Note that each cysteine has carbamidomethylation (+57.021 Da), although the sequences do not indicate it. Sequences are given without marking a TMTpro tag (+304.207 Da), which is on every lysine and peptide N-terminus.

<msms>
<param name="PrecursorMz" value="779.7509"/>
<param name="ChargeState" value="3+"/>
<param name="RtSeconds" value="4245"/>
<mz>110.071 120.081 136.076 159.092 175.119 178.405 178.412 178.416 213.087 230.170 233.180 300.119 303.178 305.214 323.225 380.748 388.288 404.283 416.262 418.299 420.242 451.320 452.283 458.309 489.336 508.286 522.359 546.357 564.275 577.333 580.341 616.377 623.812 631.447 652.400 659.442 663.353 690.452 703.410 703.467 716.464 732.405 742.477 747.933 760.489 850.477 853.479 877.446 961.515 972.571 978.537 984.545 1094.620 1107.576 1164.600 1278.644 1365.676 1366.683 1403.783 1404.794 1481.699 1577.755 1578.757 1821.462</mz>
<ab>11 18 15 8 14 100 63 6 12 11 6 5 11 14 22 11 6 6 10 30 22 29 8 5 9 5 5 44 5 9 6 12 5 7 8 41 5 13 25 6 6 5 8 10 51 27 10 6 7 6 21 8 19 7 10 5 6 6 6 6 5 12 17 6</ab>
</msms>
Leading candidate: LQITPDSNGEQFSSLIQR - 0.99
Mods: only the fixed ones; Formula: C95[13C]7H166N26[15N]2O34; Monoisotopic mass: 2336.2297 Da; Precursor mass error: +0.5 ppm; Backbone bonds with an ion: 15 of 17; Precursor neutral mass: 2336.231 Da; Order not fixed by the main ion series: P5-D6, S14-L15
Assignments: 120.081 Imm-F, 175.119 y1, 213.087 int(PD), 300.119 int(PDS), 303.178 y2, 305.214 whole tag, 416.262 y3, 418.299 b1, 546.357 b2, 616.377 y5, 631.447 a3, 659.442 b3, 703.410 y6, 742.477 b4-H2O, 760.489 b4, 850.477 y7, 961.515 y8-NH3, 972.571 b6, 978.537 y8, 1107.576 y9, 1164.600 y10, 1278.644 y11, 1365.676 y12, 1366.683 y12 iso1, 1577.755 y14, 1578.757 y14 iso1

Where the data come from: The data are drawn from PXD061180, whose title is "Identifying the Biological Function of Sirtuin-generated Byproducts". The sample derives from Homo sapiens. Sample details: strain: HCT116; material: cell lysate; extract: soluble fraction after 48-58 °C heat gradient; multiplexed treatments: water control, O-acetyl-ADP-ribose, ADP-ribose, nicotinamide, NAD, AMP (1 mM each). Cleavage enzyme: trypsin. Note that the data were acquired on Orbitrap Fusion Lumos with HCD fragmentation.